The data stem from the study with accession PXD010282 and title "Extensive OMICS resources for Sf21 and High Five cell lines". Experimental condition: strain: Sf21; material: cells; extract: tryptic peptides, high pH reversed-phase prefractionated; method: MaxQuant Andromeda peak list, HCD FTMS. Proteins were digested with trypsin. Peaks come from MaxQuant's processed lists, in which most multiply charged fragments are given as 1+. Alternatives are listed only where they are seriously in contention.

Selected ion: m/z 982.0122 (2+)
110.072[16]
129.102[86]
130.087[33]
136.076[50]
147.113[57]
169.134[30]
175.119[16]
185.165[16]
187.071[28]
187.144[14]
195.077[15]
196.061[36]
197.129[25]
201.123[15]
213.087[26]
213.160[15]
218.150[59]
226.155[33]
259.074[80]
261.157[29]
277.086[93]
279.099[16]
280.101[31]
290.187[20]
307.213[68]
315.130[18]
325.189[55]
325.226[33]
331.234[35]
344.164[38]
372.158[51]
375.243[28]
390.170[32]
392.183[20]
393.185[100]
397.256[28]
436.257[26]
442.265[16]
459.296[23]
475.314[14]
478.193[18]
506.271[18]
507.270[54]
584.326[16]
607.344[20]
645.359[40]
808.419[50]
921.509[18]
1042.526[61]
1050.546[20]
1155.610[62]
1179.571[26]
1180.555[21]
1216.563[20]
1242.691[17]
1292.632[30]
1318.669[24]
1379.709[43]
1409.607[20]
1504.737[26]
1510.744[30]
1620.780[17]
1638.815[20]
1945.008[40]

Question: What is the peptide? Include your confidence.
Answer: KPVQMSIEEIYGEQLAK - secure

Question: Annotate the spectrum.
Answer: 129.102 y1-H2O; 130.087 y1-NH3; 136.076 immonium Y; 147.113 y1; 169.134 int(PV-CO); 187.071 int(GE); 197.129 int(PV); 201.123 y2-NH3; 218.150 y2; 226.155 b2; 307.213 b3-H2O; 315.130 int(GEQ); 325.189 int(PVQ); 325.226 b3; 331.234 y3; 436.257 b4-NH3; 442.265 y4-NH3; 459.296 y4; 478.193 int(YGEQ); 584.326 b5; 645.359 y6; 808.419 y7; 921.509 y8; 1042.526 b9; 1050.546 y9; 1155.610 b10; 1318.669 b11; 1379.709 y12; 1504.737 b13; 1510.744 y13; 1620.780 y14-H2O; 1638.815 y14